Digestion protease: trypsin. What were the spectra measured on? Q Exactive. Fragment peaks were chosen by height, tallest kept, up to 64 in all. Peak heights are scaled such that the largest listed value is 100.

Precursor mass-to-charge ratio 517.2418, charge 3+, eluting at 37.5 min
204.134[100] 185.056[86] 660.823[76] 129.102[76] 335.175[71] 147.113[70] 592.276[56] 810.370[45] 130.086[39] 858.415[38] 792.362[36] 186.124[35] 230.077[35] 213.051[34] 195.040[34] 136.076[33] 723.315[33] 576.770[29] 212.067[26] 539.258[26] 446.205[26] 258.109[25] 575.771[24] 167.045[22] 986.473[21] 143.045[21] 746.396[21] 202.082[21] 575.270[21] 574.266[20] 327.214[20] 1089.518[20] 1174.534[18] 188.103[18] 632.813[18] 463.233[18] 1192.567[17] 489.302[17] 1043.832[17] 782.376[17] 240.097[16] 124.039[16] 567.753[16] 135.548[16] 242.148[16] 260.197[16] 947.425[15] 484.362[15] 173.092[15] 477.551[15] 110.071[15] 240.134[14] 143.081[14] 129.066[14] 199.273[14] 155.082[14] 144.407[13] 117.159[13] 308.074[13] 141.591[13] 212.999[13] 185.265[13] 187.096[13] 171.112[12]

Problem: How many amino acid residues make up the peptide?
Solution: The peptide is 14 residues long.

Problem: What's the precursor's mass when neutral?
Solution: 1548.704 Da = 3 × (m/z − 1.00728).

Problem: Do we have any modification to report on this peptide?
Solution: None.

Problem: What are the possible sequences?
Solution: DNGIRPSSMEQMGK [firm, 99%]

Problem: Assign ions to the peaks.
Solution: 129.102 y1-H2O+, 130.086 y1-NH3+, 147.113 y1+, 171.112 internal GI, 186.124 y2-H2O+, 202.082 a2+, 204.134 y2+, 212.067 b2-H2O+, 213.051 b2-NH3+, 230.077 b2+, 240.097 internal EQ-H2O, 258.109 internal EQ, 327.214 internal GIR, 335.175 y3+, 446.205 y4-NH3+, 463.233 y4+, 539.258 b5-NH3+, 574.266 y5-H2O+, 575.771 y10++, 592.276 y5+, 660.823 y12++, 723.315 y6+, 810.370 b8-NH3+

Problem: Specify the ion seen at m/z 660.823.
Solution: The peak at m/z 660.823 is assigned to y12++, which represents the last 12 residues (GIRPSSMEQMGK), charge 2+.